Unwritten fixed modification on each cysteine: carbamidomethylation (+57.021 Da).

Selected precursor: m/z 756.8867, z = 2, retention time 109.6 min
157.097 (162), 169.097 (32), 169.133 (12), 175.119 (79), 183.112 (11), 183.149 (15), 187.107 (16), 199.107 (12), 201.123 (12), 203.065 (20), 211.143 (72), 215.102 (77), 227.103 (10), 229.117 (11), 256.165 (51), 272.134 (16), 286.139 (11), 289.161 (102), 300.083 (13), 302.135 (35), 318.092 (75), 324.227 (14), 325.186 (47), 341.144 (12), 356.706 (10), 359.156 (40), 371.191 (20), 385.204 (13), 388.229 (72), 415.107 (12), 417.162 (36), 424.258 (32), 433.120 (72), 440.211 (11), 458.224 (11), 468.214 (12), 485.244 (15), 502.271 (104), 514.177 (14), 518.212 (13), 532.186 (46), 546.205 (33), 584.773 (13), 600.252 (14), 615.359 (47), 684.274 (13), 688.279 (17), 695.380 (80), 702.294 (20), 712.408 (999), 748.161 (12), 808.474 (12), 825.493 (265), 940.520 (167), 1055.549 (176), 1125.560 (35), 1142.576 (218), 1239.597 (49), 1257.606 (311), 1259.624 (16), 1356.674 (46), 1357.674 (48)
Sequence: GVVDSDDLPLNVNR - confident
Chemical formula: C63H105N19O24; Calculated mass: 1511.7580 Da; Mass error: +0.6 ppm; Bond coverage: 12 of 13; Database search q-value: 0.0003; Neutral mass: 1511.759 Da
Labelled peaks: 175.119 y1 +R | 289.161 y2 +N | 388.229 y3 +V | 502.271 y4 +N | 615.359 y5 +L | 712.408 y6 +P | 825.493 y7 +L | 940.520 y8 +D | 1055.549 y9 +D | 1142.576 y10 +S | 1257.606 y11 +D | 1356.674 y12 +V | 157.097 b2 +GV | 256.165 b3 +V | 371.191 b4 +D | 458.224 b5 +S | 688.279 b7 +DD | 272.134 y2-NH3 | 485.244 y4-NH3 | 695.380 y6-NH3 | 808.474 y7-NH3 | 1239.597 y11-H2O | 440.211 b5-H2O | 183.149 LP-CO internal | 187.107 VD-CO internal | 201.123 DL-CO internal | 203.065 DS internal | 211.143 LP internal | 215.102 VD internal | 229.117 DL internal | 300.083 DSD-H2O internal | 302.135 VDS internal | 318.092 DSD internal | 324.227 LPL internal | 325.186 PLN internal | 417.162 VDSD internal | 424.258 PLNV internal | 433.120 DSDD internal | 1357.674 y12 13C

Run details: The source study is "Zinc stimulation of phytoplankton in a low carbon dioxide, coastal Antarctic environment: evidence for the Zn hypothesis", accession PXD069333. Experimental condition: organism: marine phytoplankton community (marine metagenome); material: seawater particulate biomass on GFF filter; setting: coastal Antarctic surface ocean, shipboard incubation; treatment: unamended control. The proteins were cleaved with trypsin. Analysis was carried out on Orbitrap Fusion.